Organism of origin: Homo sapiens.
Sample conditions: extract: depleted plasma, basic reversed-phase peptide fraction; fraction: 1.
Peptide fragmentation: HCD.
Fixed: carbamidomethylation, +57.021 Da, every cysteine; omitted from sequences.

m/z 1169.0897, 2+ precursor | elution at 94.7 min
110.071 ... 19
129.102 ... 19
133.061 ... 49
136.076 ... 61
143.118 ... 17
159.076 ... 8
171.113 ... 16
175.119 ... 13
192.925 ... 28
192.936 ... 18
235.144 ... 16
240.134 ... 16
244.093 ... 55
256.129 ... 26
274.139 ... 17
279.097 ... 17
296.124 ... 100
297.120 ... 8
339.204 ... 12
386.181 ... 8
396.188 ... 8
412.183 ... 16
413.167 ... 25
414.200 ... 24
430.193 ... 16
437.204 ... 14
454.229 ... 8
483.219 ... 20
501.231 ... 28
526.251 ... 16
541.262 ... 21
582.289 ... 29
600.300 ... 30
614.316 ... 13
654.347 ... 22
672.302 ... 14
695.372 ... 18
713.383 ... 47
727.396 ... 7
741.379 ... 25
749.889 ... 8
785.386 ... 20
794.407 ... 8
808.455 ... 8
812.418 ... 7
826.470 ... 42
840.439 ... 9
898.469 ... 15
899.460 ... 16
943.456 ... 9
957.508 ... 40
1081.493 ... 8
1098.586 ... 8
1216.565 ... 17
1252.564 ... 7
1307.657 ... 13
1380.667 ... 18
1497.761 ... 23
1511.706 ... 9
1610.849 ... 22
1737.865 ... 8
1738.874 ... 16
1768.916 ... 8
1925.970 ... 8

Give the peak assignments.
133.061 [y1+] | 136.076 [imm(Y)] | 143.118 [a2+] | 159.076 [internal SA] | 171.113 [b2+] | 244.093 [internal DQ] | 256.129 [internal SSV-H2O] | 274.139 [internal SSV] | 279.097 [y2-NH3+] | 296.124 [y2+] | 396.188 [b4-H2O+] | 413.167 [internal PDAE] | 414.200 [b4+] | 430.193 [internal VDQS] | 437.204 [internal SSVY] | 483.219 [b5-H2O+] | 501.231 [b5+] | 526.251 [internal PDAEL] | 582.289 [b6-H2O+] | 600.300 [b6+] | 695.372 [b7-H2O+] | 713.383 [b7+] | 808.455 [b8-H2O+] | 826.470 [b8+] | 840.439 [b16-H2O++] | 957.508 [b9+] | 1252.564 [y12+] | 1380.667 [y13+] | 1497.761 [b14+] | 1511.706 [y14+] | 1610.849 [b15+] | 1737.865 [y16+] | 1738.874 [y16+ M+1] | 1768.916 [b17+] | 1925.970 [b19-NH3+]

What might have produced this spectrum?
* AVDQSVLLMKPDAELSASSVYN: 0.99